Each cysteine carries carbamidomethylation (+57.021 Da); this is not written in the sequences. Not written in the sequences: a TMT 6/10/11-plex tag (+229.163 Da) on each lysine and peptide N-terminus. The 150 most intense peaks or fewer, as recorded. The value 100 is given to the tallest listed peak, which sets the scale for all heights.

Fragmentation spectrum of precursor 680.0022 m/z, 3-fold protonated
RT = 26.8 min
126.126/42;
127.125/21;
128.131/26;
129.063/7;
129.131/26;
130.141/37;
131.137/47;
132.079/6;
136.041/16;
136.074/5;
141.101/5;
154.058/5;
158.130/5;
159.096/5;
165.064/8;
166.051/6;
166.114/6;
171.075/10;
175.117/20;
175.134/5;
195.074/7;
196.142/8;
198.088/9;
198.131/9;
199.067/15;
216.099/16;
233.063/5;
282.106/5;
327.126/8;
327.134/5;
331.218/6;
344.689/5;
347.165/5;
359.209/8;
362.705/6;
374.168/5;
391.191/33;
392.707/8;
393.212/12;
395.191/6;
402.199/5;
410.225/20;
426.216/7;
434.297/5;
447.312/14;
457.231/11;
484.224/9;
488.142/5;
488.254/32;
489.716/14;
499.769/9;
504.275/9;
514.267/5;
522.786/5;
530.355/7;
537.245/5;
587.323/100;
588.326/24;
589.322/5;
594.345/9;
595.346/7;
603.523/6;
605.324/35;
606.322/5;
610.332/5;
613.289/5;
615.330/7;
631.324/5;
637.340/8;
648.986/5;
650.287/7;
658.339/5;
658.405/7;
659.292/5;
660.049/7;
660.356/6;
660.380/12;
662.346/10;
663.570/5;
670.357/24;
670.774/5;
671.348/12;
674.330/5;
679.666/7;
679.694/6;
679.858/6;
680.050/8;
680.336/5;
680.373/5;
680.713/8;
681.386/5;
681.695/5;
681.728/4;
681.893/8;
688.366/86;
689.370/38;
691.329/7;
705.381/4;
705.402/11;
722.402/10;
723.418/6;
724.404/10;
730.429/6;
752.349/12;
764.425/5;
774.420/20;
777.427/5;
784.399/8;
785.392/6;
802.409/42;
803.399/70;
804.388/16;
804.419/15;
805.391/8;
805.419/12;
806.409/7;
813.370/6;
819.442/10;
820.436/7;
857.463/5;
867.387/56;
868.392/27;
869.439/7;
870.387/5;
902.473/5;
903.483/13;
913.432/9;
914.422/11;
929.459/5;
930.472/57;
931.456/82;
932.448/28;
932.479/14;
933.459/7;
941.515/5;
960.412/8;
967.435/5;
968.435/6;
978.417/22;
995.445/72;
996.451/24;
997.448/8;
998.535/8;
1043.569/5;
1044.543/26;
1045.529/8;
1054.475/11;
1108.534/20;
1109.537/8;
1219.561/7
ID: EEVTNQLQDM[Oxidation]TLSER - 99%
Calculated mass: 2036.9887 Da
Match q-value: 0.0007
From protein: Monopolar spindle protein 1 (HaLaN_10042, A0A699Z568)
Protein positions: 259-273
Observed mass: 2036.985 Da
Fragment annotation: 175.12 (y1 +R), 391.19 (y3 +SE), 504.28 (y4 +L), 605.32 (y5 +T), 752.35 (y6 +M[Oxidation]), 867.39 (y7 +D), 995.45 (y8 +Q), 1108.53 (y9 +L), 359.21 (b1 +E), 488.25 (b2 +E), 587.32 (b3 +V), 688.37 (b4 +T), 802.41 (b5 +N), 930.47 (b6 +Q), 1043.57 (b7 +L), 374.17 (y3-NH3), 978.42 (y8-NH3), 489.72 (y8-NH3 2+), 1219.56 (y10-NH3), 670.36 (b4-H2O), 784.40 (b5-H2O), 785.39 (b5-NH3), 913.43 (b6-NH3), 331.22 (a1), 774.42 (a5), 902.47 (a6), 674.33 (prec-NH3 3+), 198.09 (internal-TN-H2O), 216.10 (internal-TN), 126.13 (reporter), 127.13 (reporter), 128.13 (reporter), 129.13 (reporter), 130.14 (reporter), 131.14 (reporter), 588.33 (b3 13C), 606.32 (y5 13C), 689.37 (b4 13C), 868.39 (y7 13C), 996.45 (y8 13C), 997.45 (y8 13C2), 1109.54 (y9 13C)

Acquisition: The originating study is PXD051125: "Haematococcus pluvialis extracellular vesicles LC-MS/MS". Conditions of this sample: organism: Haematococcus pluvialis; material: extracellular vesicles from culture medium; treatment: high light (350 µmol/m2/s) and sodium acetate (45 mM) stress; extract: exosome protein extraction kit, tryptic peptides; method: TMT labelling, HPLC fractionation, LC-MS/MS. Proteins were digested with trypsin.